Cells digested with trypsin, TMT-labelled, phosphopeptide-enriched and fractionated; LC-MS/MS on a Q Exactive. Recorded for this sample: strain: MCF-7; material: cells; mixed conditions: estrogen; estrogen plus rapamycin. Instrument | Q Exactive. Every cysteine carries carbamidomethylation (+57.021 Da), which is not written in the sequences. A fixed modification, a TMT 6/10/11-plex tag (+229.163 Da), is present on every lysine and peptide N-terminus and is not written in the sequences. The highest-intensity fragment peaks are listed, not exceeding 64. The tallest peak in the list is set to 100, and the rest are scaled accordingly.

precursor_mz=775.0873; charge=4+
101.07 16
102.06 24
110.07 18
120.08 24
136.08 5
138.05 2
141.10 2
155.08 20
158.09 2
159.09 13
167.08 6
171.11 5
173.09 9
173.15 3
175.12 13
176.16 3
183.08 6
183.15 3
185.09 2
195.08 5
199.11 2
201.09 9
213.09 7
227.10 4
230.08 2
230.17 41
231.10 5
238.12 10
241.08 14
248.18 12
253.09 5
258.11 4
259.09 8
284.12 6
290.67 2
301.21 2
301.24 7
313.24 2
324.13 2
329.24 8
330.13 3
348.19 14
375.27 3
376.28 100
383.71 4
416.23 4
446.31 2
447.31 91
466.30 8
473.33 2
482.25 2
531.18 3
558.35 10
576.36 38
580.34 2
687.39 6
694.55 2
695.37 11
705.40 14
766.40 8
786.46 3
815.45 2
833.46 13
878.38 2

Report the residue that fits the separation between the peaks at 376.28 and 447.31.
Gap of 71.03 observed, consistent with residue mass 71.04 for alanine (A).

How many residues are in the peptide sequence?
Its length is 22 residues.

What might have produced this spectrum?
VHNDAQS(ph)FDY(ph)DHDAFLGAEEAK, probability 99%

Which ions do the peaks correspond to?
y1 376.28 | y2 447.31 | y3 576.36 | y4 705.40 | y6 833.46 | b1 329.24 | b2 466.30 | b3 580.34 | b3(2+) 290.67 | b4 695.37 | b4(2+) 348.19 | b5 766.40 | b5(2+) 383.71 | y3-H2O 558.35 | y4-H2O 687.39 | y6-H2O 815.45 | b7-H3PO4(2+) 482.25 | a1 301.24 | internal LG 171.11 | internal AE-CO 173.09 | internal AE-H2O 183.08 | internal AE 201.09 | internal ND 230.08 | internal EE-CO 231.10 | internal EE-H2O 241.08 | internal DH 253.09 | internal GAE 258.11 | internal EE 259.09 | internal HDA 324.13 | internal AEE 330.13 | imm(Q) 101.07 | imm(E) 102.06 | imm(H) 110.07 | imm(F) 120.08 | imm(Y) 136.08 | whole tag 230.17

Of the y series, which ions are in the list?
y1, y2, y3, y4 and y6.

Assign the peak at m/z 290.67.
m/z 290.67 is identified as b3(2+), representing the first 3 residues (VHN), charge 2+.